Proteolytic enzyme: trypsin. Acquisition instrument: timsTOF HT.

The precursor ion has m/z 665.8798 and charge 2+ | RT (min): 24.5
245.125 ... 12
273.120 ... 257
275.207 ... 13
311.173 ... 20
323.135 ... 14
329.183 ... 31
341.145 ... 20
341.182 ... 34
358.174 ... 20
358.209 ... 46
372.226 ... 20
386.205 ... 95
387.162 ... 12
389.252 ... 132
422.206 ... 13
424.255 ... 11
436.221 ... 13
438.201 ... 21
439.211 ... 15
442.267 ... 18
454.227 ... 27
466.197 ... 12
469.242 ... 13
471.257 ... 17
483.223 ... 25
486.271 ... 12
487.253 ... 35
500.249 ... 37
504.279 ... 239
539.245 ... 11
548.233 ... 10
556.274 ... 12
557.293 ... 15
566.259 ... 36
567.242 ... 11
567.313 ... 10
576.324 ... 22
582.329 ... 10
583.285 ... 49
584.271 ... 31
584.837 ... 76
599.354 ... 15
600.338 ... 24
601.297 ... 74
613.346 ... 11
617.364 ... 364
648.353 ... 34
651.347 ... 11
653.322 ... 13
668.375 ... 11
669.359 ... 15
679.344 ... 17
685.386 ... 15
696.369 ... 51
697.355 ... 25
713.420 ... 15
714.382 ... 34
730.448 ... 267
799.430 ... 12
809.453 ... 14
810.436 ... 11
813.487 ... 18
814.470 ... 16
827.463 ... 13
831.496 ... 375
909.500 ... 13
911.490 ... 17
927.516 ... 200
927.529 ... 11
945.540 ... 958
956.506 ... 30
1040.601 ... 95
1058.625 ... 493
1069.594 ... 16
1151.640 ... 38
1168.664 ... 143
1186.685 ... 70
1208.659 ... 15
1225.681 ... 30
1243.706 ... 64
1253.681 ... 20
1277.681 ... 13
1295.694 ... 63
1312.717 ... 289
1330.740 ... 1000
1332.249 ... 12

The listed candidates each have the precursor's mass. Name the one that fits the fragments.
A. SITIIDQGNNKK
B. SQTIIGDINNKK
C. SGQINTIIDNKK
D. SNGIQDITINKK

The answer is SGQINTIIDNKK, option C. The b and y ion matches total 3 for A, 4 for B, 16 for C and 5 for D.

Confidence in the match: 90%
Peak assignments:
m/z 245.13: a3
m/z 273.12: b3
m/z 275.21: y2
m/z 311.17: internal INT-H2O
m/z 329.18: internal INT
m/z 358.17: internal DNK
m/z 358.21: a4
m/z 372.23: y3-NH3
m/z 386.21: b4
m/z 389.25: y3
m/z 442.27: internal INTI
m/z 471.26: internal IDNK
m/z 483.22: b5-NH3
m/z 486.27: y4-H2O
m/z 487.25: y4-NH3
m/z 500.25: b5
m/z 504.28: y4
m/z 583.29: b6-H2O
m/z 584.27: b6-NH3
m/z 584.84: y10-H2O++
m/z 599.35: y5-H2O
m/z 600.34: y5-NH3
m/z 601.30: b6
m/z 613.35: y11-H2O++
m/z 617.36: y5
m/z 696.37: b7-H2O
m/z 697.36: b7-NH3
m/z 713.42: y6-NH3
m/z 714.38: b7
m/z 730.45: y6
m/z 809.45: b8-H2O
m/z 810.44: b8-NH3
m/z 813.49: y7-H2O
m/z 814.47: y7-NH3
m/z 827.46: b8
m/z 831.50: y7
m/z 927.53: y8-H2O
m/z 945.54: y8
m/z 1058.63: y9
m/z 1168.66: y10-H2O
m/z 1186.69: y10
m/z 1243.71: y11
m/z 1330.74: parent